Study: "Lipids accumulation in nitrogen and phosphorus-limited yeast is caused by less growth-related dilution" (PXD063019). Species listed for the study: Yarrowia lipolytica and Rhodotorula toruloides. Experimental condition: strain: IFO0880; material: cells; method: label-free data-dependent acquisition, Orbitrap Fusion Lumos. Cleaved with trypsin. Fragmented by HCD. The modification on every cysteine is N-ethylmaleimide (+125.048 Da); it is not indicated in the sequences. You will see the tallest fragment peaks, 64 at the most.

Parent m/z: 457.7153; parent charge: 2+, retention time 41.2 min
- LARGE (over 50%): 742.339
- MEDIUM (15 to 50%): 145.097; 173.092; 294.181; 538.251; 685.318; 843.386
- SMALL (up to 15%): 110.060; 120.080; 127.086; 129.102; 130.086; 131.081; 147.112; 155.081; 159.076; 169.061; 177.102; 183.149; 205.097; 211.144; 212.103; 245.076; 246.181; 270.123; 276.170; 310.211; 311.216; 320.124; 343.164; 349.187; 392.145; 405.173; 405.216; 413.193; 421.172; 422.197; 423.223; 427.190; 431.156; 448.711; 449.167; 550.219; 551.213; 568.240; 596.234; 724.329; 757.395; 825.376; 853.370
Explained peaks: {"120.080": "imm F", "129.102": "y1-18", "130.086": "y1-17", "131.081": "int(TG-28)", "145.097": "a2", "147.112": "y1", "155.081": "b2-18", "159.076": "int(TG)", "173.092": "b2", "177.102": "int(GF-28)", "205.097": "int(GF)", "212.103": "b3-18", "245.076": "int(DE)", "276.170": "y2-18", "294.181": "y2", "320.124": "int(GFD)", "343.164": "y5^2", "392.145": "int(FDE)", "405.216": "y3-18", "413.193": "y7-18^2", "421.172": "int(TGFD)", "422.197": "y7^2", "423.223": "y3", "448.711": "parent-18^2", "449.167": "int(GFDE)", "538.251": "y4", "685.318": "y5", "724.329": "y6-18", "742.339": "y6", "825.376": "y7-18", "843.386": "y7"}
Best hit: ATGFDEFK
P(correct): 0.99
Modified residues: none
Error: -2.3 ppm
Explained intensity: 87%
Bonds covered: 7 of 7
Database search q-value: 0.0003
Precursor neutral mass: 913.416 Da
Order not fixed by the main ion series: none